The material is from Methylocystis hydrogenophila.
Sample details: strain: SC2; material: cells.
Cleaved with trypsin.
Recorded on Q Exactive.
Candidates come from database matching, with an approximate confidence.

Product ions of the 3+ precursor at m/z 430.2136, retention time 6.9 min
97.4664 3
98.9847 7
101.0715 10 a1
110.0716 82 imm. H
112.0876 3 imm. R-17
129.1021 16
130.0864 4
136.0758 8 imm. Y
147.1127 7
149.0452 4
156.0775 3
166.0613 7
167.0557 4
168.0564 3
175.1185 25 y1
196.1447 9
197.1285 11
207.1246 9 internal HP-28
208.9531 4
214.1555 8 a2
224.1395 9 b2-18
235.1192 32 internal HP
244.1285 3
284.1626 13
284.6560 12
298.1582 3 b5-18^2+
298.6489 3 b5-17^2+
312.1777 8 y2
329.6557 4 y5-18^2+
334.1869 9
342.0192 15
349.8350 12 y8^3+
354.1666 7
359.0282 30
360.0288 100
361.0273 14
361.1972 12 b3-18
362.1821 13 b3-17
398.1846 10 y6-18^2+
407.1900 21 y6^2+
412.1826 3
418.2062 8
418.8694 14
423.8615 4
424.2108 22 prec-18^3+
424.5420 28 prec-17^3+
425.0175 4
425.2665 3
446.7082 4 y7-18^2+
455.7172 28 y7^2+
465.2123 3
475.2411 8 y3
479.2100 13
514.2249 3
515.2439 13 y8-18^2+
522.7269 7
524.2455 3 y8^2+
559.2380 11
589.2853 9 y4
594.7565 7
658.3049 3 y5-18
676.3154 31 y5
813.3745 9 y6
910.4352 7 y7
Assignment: QLHPHSNYHR (secure)
Chemical formula: C56H81N21O15
Matched intensity: 54%
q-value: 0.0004